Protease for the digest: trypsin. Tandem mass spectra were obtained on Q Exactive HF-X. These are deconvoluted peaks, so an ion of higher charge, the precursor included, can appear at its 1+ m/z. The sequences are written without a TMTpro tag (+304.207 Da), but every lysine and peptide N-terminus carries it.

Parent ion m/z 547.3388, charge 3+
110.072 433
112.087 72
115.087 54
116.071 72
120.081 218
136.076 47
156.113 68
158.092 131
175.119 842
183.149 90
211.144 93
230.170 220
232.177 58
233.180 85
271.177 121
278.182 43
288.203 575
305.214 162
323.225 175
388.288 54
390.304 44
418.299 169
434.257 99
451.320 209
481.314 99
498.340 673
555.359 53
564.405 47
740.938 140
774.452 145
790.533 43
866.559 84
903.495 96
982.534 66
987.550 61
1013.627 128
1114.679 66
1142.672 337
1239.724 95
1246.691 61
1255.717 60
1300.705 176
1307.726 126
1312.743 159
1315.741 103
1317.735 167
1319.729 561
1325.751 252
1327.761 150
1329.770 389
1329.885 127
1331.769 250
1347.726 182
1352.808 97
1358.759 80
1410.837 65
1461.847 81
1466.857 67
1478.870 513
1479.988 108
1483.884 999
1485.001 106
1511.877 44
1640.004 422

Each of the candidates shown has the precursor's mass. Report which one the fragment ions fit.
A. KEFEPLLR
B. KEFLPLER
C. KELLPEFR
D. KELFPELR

The answer is A, KEFEPLLR.

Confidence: 99%
Annotated peaks:
R-17 immonium 112.087
F immonium 120.081
y1-17 158.092
y1 175.119
y2-17 271.177
y2 288.203
cleaved tag 305.214
y4-17 481.314
y4 498.340
y6 774.452
b2 866.559
y7 903.495
b3 1013.627
a4 1114.679
b4 1142.672
b5 1239.724
b6 1352.808
prec 1640.004